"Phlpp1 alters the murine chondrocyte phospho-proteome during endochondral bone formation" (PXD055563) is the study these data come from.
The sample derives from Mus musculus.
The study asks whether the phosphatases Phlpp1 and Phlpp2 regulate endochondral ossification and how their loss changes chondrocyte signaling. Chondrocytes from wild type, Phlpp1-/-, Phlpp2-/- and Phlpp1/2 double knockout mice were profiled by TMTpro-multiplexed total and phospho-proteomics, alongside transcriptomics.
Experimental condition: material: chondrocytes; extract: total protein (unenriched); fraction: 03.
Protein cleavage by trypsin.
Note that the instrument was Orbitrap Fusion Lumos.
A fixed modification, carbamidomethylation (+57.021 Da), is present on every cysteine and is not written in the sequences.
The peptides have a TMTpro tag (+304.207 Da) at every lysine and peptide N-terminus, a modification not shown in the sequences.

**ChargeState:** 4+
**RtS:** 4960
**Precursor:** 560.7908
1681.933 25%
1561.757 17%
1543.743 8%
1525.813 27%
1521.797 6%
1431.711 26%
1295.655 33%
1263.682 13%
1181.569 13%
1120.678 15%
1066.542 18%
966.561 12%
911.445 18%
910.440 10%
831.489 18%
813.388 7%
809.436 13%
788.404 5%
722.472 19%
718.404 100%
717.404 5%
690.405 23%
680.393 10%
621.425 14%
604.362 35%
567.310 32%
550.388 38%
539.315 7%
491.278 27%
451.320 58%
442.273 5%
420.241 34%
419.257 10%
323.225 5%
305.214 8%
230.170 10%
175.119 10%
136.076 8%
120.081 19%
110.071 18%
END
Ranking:
* DFIEHLDRPPGSSYFR, 99%
Modified residues: only the fixed ones
Elemental formula: C96[13C]7H151N25[15N]2O29
Calculated mass: 2239.1347 Da
Share of listed intensity explained: 30%
Bond coverage: 9 of 15
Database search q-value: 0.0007
From protein: Rab-like protein 6 (Rabl6, Q5U3K5)
Protein positions: 193-208
Species: Mus musculus
Observed mass: 2239.134 Da
Order not shown by the fragments: H5-L6, P10-F15
What each peak is:
m/z 110.071: immonium H
m/z 120.081: immonium F
m/z 136.076: immonium Y
m/z 175.119: y1
m/z 305.214: whole tag
m/z 420.241: b1
m/z 539.315: a2
m/z 567.310: b2
m/z 680.393: b3
m/z 809.436: b4
m/z 813.388: y7
m/z 910.440: y8
m/z 1066.542: y9
m/z 1181.569: y10
m/z 1431.711: y12
Apparently also in the isolation window: DALNIETAVK (3+, m/z 561.34): y1 451.320, b2 491.278, y2 550.388, b3 604.362, y3 621.425, b4 718.404, y4 722.472, b5 831.489